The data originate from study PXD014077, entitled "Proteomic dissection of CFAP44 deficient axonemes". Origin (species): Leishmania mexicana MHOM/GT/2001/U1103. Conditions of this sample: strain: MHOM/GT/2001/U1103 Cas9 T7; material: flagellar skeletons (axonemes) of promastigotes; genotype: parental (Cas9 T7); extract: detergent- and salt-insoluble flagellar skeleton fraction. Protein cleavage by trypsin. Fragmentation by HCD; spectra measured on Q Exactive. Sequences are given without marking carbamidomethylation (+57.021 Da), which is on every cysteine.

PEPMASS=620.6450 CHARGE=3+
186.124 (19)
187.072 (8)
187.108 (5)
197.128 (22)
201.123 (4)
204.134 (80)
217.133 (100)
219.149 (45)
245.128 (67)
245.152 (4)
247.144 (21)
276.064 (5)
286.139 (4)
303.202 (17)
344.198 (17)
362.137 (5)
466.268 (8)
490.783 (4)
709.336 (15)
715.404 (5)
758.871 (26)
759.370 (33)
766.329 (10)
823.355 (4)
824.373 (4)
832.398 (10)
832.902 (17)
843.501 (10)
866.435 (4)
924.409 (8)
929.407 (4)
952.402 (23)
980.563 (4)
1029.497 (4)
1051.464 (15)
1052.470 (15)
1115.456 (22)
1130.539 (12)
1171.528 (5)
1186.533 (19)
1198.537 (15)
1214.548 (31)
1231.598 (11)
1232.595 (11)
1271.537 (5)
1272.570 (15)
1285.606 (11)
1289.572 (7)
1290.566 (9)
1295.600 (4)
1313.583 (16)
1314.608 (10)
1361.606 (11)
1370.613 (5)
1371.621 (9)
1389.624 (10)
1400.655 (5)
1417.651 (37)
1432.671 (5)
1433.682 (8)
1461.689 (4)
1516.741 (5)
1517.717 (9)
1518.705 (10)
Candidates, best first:
#1 VPFVGETTYRDEYVGK (confident)
PTMs: none
Molecular formula: C85H126N20O27
Mass error: +1.6 ppm
Share of listed intensity explained: 41%
Protein: STOP axonemal protein (LMXM_24_1980, E9AX44)
Position in protein: 35-50
Organism: Leishmania mexicana
Observed mass: 1858.913 Da
Fragment matches: 186.12 (y2-H2O), 187.11 (y2-NH3), 197.13 (b2), 204.13 (y2), 286.14 (internal-VGE), 303.20 (y3), 344.20 (b3), 466.27 (y4), 709.34 (y12++), 758.87 (y13++), 759.37 (y13++ isotope), 832.40 (y14++), 832.90 (y14++ isotope), 866.44 (y7), 1029.50 (y8), 1130.54 (y9), 1214.55 (y10-NH3), 1231.60 (y10), 1232.60 (y10 isotope), 1400.66 (y12-NH3), 1417.65 (y12), 1516.74 (y13)